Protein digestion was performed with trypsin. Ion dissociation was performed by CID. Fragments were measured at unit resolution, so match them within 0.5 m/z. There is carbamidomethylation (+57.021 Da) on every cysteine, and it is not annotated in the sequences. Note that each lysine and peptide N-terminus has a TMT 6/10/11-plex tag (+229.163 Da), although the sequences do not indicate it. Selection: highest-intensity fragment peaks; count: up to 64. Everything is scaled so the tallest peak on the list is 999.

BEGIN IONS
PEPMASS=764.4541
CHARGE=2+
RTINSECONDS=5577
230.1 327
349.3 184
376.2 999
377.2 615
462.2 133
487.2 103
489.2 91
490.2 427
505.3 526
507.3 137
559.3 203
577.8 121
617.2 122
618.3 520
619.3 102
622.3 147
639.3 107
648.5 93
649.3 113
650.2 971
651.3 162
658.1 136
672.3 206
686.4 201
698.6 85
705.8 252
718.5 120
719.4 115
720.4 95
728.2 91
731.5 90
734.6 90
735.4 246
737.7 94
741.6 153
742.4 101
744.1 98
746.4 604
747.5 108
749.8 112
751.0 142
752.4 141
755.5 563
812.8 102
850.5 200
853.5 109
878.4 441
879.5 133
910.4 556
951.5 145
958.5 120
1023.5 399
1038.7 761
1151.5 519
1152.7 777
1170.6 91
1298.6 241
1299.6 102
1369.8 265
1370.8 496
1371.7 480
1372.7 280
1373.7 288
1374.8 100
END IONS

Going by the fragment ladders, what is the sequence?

With a charge of 2+, the precursor at m/z 764.4541 amounts to 1526.894 Da as a neutral molecule.

Reading from the C-terminal end, the y series starts at water plus a proton (19.018):
y1 376.2: +357.2 = K(+229.16)
y2 505.3: +129.1 = E
y3 618.3: +113.0 = L/I
y5 878.4: +260.1 = a gap (could be E + M, or F + L/I, or L/I + M(+15.99), or P + Y, in either order)
y6 1038.7: +160.3 = C(+57.02)
y7 1151.5: +112.8 = L/I
Interval from the last y ion to the full peptide (MH+): 376.4 = F with the terminal +229.16

Here is the b series, read from the N-terminus and starting from a proton (1.007):
b2 490.2: +489.2 = a gap (could be E + M, or F + L/I, or L/I + M(+15.99), or P + Y, after taking off the terminal +229.16, in either order)
b3 650.2: +160.0 = C(+57.02)
b5 910.4: +260.2 = a gap (could be E + M, or F + L/I, or L/I + M(+15.99), or P + Y, in either order)
b6 1023.5: +113.1 = L/I
b7 1152.7: +129.2 = E
End of the b ladder to MH+ - H2O: 357.2 = K(+229.16)

Putting the steps together: FLC<260.2>LEK. This is not a full sequence. L = Leu or Ile.

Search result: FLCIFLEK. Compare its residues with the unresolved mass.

260.2 = IF (calculated 260.152)
Its calculated mass is 1526.894 Da, and the precursor gives 1526.894.

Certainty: 0.99
Peak annotations:
- a1, 349.3
- y1, 376.2
- a2, 462.2
- y2-H2O, 487.2
- b2, 490.2
- y2, 505.3
- y3, 618.3
- y3 13C, 619.3
- a3, 622.3
- b3, 650.2
- b3 13C, 651.3
- p-H2O++, 755.5
- y5, 878.4
- y5 13C, 879.5
- b5, 910.4
- b6, 1023.5
- y6, 1038.7
- y7, 1151.5
- b7, 1152.7